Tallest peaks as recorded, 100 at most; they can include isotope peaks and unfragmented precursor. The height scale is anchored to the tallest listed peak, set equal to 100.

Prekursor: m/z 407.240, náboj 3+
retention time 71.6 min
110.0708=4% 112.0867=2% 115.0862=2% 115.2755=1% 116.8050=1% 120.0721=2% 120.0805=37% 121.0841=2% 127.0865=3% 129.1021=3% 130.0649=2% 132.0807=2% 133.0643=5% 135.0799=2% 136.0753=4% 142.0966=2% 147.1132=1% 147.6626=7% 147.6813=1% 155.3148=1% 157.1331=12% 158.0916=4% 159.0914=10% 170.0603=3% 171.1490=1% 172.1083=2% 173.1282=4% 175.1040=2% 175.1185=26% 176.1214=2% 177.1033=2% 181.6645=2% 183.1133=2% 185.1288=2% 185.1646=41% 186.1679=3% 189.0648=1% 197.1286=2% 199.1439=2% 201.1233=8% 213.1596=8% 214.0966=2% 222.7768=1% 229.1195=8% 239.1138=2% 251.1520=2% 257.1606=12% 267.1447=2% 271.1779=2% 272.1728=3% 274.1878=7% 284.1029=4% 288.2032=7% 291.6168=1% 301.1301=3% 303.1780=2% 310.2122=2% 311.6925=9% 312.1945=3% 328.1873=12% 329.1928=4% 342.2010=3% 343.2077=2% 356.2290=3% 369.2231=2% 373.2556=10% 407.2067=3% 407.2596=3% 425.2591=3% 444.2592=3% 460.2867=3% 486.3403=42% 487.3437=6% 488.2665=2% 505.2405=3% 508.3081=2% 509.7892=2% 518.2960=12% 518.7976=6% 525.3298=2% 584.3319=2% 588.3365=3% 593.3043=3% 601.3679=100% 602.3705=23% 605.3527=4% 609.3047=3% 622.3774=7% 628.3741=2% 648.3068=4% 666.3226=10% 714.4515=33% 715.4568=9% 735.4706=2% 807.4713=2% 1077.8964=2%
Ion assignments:
175.1185  y1+ +R
272.1728  y2+ +P
525.3298  y4+ +PR
622.3774  y5+ +P
311.6925  y5++
735.4706  y6+ +L
425.2591  y7++ +N
518.2960  y8++ +W
185.1288  b2+ +AI
158.0916  y1-NH3+
508.3081  y4-NH3+
605.3527  y5-NH3+
303.1780  y5-NH3++
509.7892  y8-NH3++
157.1331  a2+
112.0867  imm(R-NH3)
159.0914  imm(W)
176.1214  y1+ isotope
312.1945  y5++ isotope
518.7976  y8++ isotope
Proposed peptide: AIWNLPPRPR (prob. 0.98)
Modified residues: none | Elemental formula: C57H90N18O12 | Calculated mass: 1218.6986 Da | Intensity explained: 18% | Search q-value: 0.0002 | Protein match: Probable diacyglycerol O-acyltransferase tgs2 (tgs2, P9WKC7) | Location: 166-175 | Order not shown by the fragments: A1-I2, P7-R8
Probably co-isolated: VLDLVVR [z=2] - b2+ 213.1596, y2+ 274.1878, b3+ 328.1873, y3+ 373.2556, y4+ 486.3403, y5+ 601.3679, y6+ 714.4515

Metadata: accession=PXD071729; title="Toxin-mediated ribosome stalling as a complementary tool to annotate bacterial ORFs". The sample was taken from Mycobacterium tuberculosis H37Rv. Protease for the digest: trypsin. These spectra were measured on Orbitrap Eclipse.